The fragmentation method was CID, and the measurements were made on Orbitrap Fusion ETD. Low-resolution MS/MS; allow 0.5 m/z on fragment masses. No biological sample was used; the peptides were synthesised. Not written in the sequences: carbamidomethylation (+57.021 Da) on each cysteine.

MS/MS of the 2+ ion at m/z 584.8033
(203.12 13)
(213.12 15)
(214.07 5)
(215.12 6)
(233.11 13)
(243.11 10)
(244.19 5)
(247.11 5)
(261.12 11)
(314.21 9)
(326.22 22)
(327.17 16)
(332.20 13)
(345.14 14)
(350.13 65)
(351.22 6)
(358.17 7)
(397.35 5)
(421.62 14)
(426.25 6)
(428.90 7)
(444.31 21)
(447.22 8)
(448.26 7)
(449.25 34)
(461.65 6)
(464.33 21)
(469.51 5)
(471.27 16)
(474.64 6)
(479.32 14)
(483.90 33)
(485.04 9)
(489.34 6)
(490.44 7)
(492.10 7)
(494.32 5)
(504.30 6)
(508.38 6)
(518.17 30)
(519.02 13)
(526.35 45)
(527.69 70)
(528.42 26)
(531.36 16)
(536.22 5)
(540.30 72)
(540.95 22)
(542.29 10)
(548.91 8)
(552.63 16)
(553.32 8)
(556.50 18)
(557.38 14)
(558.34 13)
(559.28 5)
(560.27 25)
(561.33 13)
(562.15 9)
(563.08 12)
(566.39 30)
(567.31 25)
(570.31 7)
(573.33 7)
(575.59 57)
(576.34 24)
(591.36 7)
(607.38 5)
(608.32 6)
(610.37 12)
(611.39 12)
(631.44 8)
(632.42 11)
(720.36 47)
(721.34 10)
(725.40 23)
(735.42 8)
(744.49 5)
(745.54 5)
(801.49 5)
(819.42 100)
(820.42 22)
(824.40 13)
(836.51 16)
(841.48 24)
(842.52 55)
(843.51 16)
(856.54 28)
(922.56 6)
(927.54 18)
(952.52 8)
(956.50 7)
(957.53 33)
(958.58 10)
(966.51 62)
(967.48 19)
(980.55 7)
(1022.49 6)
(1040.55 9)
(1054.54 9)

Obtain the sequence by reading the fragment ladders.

The precursor has m/z 584.8033 and charge 2+, which gives a neutral mass of 1167.592 Da.

y ions: C-terminus first, starting mass water plus a proton (19.018):
y2 203.12: +184.10 = maybe A + L/I, or P + S; order not shown
y3 350.13: +147.01 = possibly F, or M(+15.99)
y4 449.25: +99.12 = V
y6 725.40: +276.15 = maybe E + F, or E + M(+15.99), or L/I + Y; order not shown
y7 824.40: +99.00 = V
y8 952.52: +128.12 = K/Q
Between the last y ion and the whole peptide (MH+): 216.08 = maybe D + T, or E + S; order not shown

b series read N-terminus first; origin at a proton (1.007):
b 345.14: +344.13 = an unresolved gap
b 444.31: +99.17 = V
b 591.36: +147.05 = F
b 720.36: +129.00 = E
b 819.42: +99.06 = V
b 966.51: +147.09 = possibly F, or M(+15.99)
Delta mass, final b ion to full peptide (MH+ minus water): 184.08 = maybe A + L/I, or P + S; order not shown

That gives <gap 216.08>(K/Q)VFEV<gap 147.09><gap 184.10>; these steps do not settle the rest.

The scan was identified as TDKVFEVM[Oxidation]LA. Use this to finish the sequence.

Gap 216.08 -> TD (216.075)
Gap 147.09 -> M[Oxidation] (147.035)
Gap 184.10 -> LA (184.121)
The peptide's calculated mass is 1167.585 Da.

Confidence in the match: almost certain
Assigned peaks: 203.12 = y2; 332.20 = y3-H2O; 345.14 = b3; 350.13 = y3; 351.22 = y3 isotope; 426.25 = b4-H2O; 444.31 = b4; 449.25 = y4; 483.90 = b8^2; 540.30 = b9^2; 560.27 = y5-H2O; 573.33 = b5-H2O; 575.59 = precursor-H2O^2; 591.36 = b5; 720.36 = b6; 721.34 = b6 isotope; 725.40 = y6; 801.49 = b7-H2O; 819.42 = b7; 820.42 = b7 isotope; 824.40 = y7; 952.52 = y8; 966.51 = b8; 967.48 = b8 isotope